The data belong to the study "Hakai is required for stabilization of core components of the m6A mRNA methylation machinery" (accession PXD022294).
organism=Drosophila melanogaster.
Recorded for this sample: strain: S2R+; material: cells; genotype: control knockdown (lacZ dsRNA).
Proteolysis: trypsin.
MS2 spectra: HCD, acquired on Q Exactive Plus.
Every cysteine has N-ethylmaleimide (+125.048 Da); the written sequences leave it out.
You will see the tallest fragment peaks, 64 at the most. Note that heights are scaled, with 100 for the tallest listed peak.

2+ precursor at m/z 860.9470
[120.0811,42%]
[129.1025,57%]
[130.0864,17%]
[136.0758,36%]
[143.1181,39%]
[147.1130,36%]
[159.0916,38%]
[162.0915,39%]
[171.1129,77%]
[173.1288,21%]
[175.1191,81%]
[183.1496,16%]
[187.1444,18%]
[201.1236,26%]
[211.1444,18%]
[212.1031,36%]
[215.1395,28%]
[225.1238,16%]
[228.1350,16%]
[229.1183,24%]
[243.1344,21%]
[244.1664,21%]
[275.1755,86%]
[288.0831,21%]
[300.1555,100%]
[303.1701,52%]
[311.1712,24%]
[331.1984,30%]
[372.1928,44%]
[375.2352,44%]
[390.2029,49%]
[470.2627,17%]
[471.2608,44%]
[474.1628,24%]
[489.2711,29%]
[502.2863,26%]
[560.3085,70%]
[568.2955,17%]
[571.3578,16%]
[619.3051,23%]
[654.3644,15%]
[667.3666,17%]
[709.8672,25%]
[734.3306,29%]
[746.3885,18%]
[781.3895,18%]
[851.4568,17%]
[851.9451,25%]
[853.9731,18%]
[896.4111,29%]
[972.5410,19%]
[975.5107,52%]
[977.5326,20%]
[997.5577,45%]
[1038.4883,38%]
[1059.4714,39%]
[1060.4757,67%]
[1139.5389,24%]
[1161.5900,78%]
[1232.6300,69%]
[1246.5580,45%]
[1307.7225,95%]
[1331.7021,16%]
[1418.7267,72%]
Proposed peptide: [+26.0157]-IYSVAWLKDEDISR (probable)
Modifications: an acetaldehyde adduct on the N-terminus
Calculated monoisotopic mass: 1719.8832 Da
Mass error: -2.2 ppm
Protein's organism: Drosophila melanogaster
Fragment annotation:
  136.08 Imm-Y
  143.12 internal-VA-CO
  159.09 Imm-W
  171.11 internal-VA
  173.13 internal-IS-CO
  175.12 y1
  201.12 internal-IS
  229.12 internal-DI
  275.18 a2
  303.17 b2
  372.19 b3-H2O
  375.24 y3
  390.20 b3
  471.26 b4-H2O
  489.27 b4
  560.31 b5
  619.31 y5
  709.87 y12²⁺
  734.33 y6
  746.39 b6
  851.95 precursor-H2O²⁺
  975.51 y8
  1161.59 y9
  1232.63 y10
  1331.70 y11
  1418.73 y12